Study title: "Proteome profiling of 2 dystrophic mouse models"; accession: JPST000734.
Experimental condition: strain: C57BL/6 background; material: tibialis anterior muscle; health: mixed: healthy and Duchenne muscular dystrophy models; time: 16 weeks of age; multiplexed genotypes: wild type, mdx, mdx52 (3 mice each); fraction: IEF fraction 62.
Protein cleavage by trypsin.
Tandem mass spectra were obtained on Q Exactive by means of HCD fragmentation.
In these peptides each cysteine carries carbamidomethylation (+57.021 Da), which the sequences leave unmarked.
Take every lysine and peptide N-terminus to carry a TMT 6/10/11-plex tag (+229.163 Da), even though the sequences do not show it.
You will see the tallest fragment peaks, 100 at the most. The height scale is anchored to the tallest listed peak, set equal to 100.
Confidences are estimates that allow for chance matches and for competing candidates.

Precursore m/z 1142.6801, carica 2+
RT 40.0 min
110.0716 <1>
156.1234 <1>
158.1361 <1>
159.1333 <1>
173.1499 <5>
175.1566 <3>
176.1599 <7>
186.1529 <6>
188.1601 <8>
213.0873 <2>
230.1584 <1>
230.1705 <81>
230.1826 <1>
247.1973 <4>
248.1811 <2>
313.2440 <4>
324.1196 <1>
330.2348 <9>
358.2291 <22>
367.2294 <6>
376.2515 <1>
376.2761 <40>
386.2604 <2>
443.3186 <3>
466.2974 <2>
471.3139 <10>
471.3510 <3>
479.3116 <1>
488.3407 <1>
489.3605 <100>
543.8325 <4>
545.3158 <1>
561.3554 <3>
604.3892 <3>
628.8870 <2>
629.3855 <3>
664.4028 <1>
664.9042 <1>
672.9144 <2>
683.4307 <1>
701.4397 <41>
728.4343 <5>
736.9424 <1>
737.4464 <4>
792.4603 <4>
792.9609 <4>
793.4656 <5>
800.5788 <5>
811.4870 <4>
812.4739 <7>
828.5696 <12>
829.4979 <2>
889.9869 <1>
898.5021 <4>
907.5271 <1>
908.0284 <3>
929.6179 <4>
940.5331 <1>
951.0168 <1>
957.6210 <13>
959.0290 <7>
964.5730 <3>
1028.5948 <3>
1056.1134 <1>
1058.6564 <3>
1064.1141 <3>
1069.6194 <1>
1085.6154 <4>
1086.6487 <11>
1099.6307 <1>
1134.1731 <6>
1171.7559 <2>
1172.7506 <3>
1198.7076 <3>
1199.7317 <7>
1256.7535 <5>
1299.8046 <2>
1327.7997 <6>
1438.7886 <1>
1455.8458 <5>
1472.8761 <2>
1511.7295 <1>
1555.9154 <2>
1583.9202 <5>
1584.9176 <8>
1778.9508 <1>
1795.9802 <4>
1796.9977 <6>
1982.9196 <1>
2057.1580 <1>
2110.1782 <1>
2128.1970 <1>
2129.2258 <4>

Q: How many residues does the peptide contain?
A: The peptide has 14 residues.

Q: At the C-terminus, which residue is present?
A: Lysine (K).

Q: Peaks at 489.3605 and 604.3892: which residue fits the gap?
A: The distance between the peaks is 115.0287, which fits the residue mass of aspartate (D), 115.0269.

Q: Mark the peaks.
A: 376.2761 = y1 +K, 489.3605 = y2 +L, 604.3892 = y3 +D, 701.4397 = y4 +P, 829.4979 = y5 +Q, 1028.5948 = y7 +AQ, 1085.6154 = y8 +G, 1198.7076 = y9 +L, 907.5271 = y12^2 +KEE, 358.2291 = b1 +Q, 471.3139 = b2 +L, 828.5696 = b3 +K, 957.6210 = b4 +E, 1086.6487 = b5 +E, 1199.7317 = b6 +L, 1256.7535 = b7 +G, 628.8870 = b7^2, 1327.7997 = b8 +A, 664.4028 = b8^2, 1455.8458 = b9 +Q, 728.4343 = b9^2, 1583.9202 = b10 +Q, 792.4603 = b10^2, 1795.9802 = b12 +PD, 898.5021 = b12^2, 471.3510 = y2-18, 683.4307 = y4-18, 811.4870 = y5-18, 812.4739 = y5-17, 940.5331 = y6-17, 1438.7886 = y11-18, 1796.9977 = y12-17, 1069.6194 = b5-17, 1778.9508 = b12-17, 889.9869 = b12-17^2, 330.2348 = a1, 443.3186 = a2, 800.5788 = a3, 929.6179 = a4, 1058.6564 = a5, 1299.8046 = a8, 1555.9154 = a10, 1134.1731 = parent-17^2, 213.0873 = internal-PD, 230.1705 = intact tag, 629.3855 = b7^2 isotope, 664.9042 = b8^2 isotope, 792.9609 = b10^2 isotope, 793.4656 = b10^2 2nd isotope, 1584.9176 = b10 isotope

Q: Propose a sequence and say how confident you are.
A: QLKEELGAQQPDLK (confidence 99%)